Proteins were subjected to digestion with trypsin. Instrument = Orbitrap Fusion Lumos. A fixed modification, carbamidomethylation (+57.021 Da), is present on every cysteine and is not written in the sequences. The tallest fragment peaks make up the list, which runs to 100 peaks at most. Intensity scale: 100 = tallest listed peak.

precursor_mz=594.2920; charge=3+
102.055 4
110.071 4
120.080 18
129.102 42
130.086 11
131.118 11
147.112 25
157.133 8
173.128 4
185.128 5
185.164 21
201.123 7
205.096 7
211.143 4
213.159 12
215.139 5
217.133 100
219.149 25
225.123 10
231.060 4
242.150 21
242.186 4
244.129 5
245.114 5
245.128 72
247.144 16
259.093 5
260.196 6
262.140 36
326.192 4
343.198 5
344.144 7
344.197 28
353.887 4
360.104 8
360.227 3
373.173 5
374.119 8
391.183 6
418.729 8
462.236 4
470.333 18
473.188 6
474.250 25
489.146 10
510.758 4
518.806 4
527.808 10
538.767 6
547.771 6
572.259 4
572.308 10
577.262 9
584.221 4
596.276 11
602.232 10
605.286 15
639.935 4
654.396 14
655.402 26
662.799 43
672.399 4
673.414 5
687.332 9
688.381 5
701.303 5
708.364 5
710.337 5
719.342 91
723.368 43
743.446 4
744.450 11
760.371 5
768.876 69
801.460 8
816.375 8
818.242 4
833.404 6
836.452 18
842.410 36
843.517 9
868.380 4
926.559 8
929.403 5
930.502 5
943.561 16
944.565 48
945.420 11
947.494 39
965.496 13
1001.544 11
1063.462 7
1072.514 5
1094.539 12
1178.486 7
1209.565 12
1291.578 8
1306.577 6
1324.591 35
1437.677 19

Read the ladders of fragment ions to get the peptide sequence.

Precursor record: m/z 594.2920 | charge 3+ | neutral mass 1779.854 Da.

y ladder as read from the C-terminus, with water plus a proton (19.018) as the base:
y1 147.112: +128.094 = K
y2 262.140: +115.028 = D
y3 391.183: +129.043 = E
y 723.368: +332.185 = a gap, left open
y 836.452: +113.084 = L/I
y 965.496: +129.044 = E
y 1094.539: +129.043 = E
y 1209.565: +115.026 = D
y 1324.591: +115.026 = D
y 1437.677: +113.086 = L/I
From: last y ion; to: whole peptide (MH+); difference: 343.18 = a gap, left open

b ions: N-terminus first, starting mass one proton (1.007):
b2 245.128: +244.121 = perhaps F + P, or L/I + M (order unknown)
b3 344.197: +99.069 = V
b5 572.308: +228.111 = perhaps D + L/I, or E + V, or M + P (order unknown)
b6 687.332: +115.024 = D
b7 816.375: +129.043 = E
b8 945.420: +129.045 = E

So far the sequence reads <244.121>VLDDEEL<332.185>EDK, with masses in place of the unread parts. Any L could be I.

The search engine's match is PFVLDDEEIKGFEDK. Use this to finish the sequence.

PF accounts for the 244.121 gap (calc. 244.121).
KGF accounts for the 332.185 gap (calc. 332.185).
Peptide mass: 1779.857 Da (calculated).

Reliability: 99%
Fragment ions:
- a2, 217.133
- y12++, 719.342
- b2, 245.128
- y13++, 768.876
- y6, 723.368
- y11++, 662.799
- y1-H2O, 129.102
- y14++, 842.410
- y2, 262.140
- y11, 1324.591
- b3, 344.197
- int. FV-CO, 219.149
- y8-H2O++, 474.250
- y1, 147.112
- int. VL-CO, 185.164
- y12, 1437.677
- y7, 836.452
- immonium F, 120.080
- int. FV, 247.144
- y10++, 605.286
- y8, 965.496
- y10, 1209.565
- y9, 1094.539
- int. VL, 213.159
- b8, 945.420
- y1-NH3, 130.086
- y10-H2O++, 596.276
- b5, 572.308
- int. DDEE, 489.146
- y5-H2O, 577.262
- b6, 687.332
- y7++, 418.729
- b7, 816.375
- int. DDE, 360.104
- int. DEE, 374.119
- int. GF, 205.096
- int. LDD, 344.144
- y3, 391.183
- y14-H2O++, 833.404
- y11-H2O, 1306.577
- y9++, 547.771
- int. LDDE, 473.188
- y9-H2O++, 538.767
- b13++, 760.371
- int. EE, 259.093
- y2-NH3, 245.114
- y12-H2O++, 710.337
- y2-H2O, 244.129
- y3-H2O, 373.173
- immonium E, 102.055
- int. KGFE, 462.236
- int. IK, 242.186
- int. DD, 231.060
- int. FVL, 360.227